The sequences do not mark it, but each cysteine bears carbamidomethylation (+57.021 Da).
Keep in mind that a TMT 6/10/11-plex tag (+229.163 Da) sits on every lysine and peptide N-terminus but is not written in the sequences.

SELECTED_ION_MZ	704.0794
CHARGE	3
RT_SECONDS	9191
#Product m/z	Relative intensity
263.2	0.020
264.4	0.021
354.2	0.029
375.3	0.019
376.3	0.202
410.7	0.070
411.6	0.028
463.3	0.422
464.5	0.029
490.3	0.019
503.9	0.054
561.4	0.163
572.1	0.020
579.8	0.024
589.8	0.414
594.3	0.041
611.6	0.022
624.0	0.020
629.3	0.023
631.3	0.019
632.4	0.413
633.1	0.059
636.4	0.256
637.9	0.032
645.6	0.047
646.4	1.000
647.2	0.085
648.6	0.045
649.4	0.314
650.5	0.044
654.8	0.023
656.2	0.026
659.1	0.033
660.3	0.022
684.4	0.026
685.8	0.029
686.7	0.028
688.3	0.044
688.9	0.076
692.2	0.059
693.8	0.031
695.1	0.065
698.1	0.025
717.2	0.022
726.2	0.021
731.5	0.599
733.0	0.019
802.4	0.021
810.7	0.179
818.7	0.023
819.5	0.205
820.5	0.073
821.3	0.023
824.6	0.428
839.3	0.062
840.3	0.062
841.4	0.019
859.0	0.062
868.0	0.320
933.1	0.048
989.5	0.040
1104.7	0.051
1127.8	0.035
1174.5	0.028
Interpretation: NLHLLWDGLLGWSK [firm]
Chemical formula: C95[13C]8H158N22[15N]2O23 | Share of listed intensity explained: 47% | Bonds covered: 8 of 13 | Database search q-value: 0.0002 | Protein: S1/P1 Nuclease (PAPYR_6817, A0ABQ8UEG6) | Organism: Paratrimastix pyriformis | Measured neutral mass: 2109.216 Da
Peak labels: 376.3 y(1) +K, 463.3 y(2) +S, 649.4 y(3) +W, 819.5 y(5) +LG, 1104.7 y(8) +DGL, 594.3 b(3) +NLH, 561.4 b(7)^2, 589.8 b(8)^2 +G, 731.5 b(11)^2 +LLG, 824.6 b(12)^2 +W, 868.0 b(13)^2 +S, 650.5 y(3) M+1

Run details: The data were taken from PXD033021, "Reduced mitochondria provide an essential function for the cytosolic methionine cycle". The origin of the sample is Paratrimastix pyriformis. Conditions of this sample: material: cells; tmt channels: differential centrifugation subcellular fractions (LOPIT). Proteolytic enzyme: trypsin. MS instrument: Orbitrap Fusion | fragmentation: CID. Low-resolution MS/MS; allow 0.5 m/z on fragment masses.